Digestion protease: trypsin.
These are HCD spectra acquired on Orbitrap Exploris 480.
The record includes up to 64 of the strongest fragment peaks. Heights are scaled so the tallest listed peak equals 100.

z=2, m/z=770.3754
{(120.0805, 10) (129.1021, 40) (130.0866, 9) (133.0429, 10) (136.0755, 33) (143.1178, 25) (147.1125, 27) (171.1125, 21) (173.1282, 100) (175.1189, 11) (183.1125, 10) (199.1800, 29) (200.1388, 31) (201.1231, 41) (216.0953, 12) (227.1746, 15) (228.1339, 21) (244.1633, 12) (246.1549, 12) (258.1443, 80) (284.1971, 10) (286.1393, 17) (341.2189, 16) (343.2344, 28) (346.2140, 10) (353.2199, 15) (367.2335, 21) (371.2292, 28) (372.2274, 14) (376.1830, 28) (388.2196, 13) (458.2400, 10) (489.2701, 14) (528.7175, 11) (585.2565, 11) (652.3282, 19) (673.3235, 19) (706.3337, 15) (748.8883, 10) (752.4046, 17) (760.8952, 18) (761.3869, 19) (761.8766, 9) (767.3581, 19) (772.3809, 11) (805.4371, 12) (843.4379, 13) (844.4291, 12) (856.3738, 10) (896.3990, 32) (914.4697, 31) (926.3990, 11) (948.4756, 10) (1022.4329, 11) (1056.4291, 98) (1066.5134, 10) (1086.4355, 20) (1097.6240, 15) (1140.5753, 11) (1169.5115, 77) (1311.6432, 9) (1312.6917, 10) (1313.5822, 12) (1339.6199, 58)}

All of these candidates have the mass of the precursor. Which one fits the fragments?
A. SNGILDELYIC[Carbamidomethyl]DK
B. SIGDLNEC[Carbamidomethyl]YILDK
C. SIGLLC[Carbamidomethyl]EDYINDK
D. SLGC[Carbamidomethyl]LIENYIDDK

Select C (SIGLLC[Carbamidomethyl]EDYINDK). The counts of b and y ions that match are 1 for A, 4 for B, 14 for C and 6 for D.

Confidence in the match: 99%
Ions assigned:
147.11 y1+
376.18 y3+
489.27 y4+
652.33 y5+
767.36 y6+
896.40 y7+
1056.43 y8+
528.72 y8++
1169.51 y9+
585.26 y9++
1339.62 y11+
201.12 b2+
258.14 b3+
371.23 b4+
129.10 y1-H2O+
130.09 y1-NH3+
183.11 b2-H2O+
353.22 b4-H2O+
173.13 a2+
343.23 a4+
143.12 internal IG-CO
171.11 internal IG
199.18 internal LL-CO
200.14 internal IN-CO
227.17 internal LL
228.13 internal IN
284.20 internal IGL
133.04 immonium C(cam)
136.08 immonium Y